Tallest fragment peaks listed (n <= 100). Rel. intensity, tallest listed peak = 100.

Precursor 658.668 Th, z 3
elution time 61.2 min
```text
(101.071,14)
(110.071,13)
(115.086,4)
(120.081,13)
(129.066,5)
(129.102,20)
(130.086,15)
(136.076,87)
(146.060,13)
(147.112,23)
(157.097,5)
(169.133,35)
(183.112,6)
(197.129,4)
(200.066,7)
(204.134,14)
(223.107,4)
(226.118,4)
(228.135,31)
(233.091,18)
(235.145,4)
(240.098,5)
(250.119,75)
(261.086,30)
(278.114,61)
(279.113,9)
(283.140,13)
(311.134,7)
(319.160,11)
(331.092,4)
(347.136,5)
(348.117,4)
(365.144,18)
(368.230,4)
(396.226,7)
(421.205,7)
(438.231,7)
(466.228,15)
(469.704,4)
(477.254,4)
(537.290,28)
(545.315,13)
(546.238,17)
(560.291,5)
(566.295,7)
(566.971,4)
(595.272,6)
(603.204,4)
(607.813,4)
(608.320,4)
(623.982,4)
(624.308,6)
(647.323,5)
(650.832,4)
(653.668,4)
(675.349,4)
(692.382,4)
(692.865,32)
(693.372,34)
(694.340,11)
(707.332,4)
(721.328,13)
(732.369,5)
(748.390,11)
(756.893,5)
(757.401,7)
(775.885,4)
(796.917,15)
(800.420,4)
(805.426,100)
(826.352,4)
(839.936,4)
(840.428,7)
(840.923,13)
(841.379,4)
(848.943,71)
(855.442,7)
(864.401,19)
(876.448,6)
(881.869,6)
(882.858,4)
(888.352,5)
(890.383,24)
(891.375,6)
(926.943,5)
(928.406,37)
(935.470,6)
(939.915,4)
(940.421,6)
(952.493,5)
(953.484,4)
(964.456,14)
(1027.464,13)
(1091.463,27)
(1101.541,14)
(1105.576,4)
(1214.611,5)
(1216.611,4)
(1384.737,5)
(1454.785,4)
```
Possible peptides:
- NYSPQGILHTRGPDQYK (99%)
Chemical formula: C87H132N26O27
Theoretical neutral mass: 1972.9755 Da
Bonds covered: 9 of 16
Protein: Aldehyde oxidase (AOX1, Q06278)
Protein positions: 1221-1237
Species: Homo sapiens
Stretches of unproven order: N1-Y2, G6-I7, H9-R11, G12-D14, Q15-Y16
Fragment matches: immonium Q 101.071, immonium H 110.071, y1-18 129.102, y1-17 130.086, immonium Y 136.076, y1 147.112, internal-PQ 226.118, a2 250.119, b2-17 261.086, b2 278.114, internal-PQG 283.140, b3-18 347.136, b3-17 348.117, b3 365.144, internal-PQGI 396.226, y3-17 421.205, y3 438.231, y15(3+) 566.295, y10(2+) 607.813, y10(2+) M+1 608.320, y12(2+) 692.865, y12(2+) M+1 693.372, y6 707.332, y13-17(2+) 748.390, y13(2+) 756.893, y13(2+) M+1 757.401, y14-17(2+) 796.917, y14(2+) 805.426, y15-18(2+) 839.936, y15-17(2+) 840.428, y15-17(2+) M+1 840.923, y15(2+) 848.943, b8-18 855.442, y9 1101.541, y10 1214.611, y12 1384.737

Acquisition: Sample origin: Homo sapiens. Experimental condition: method: Q Exactive, LC-MS/MS. MS/MS fragmentation: HCD.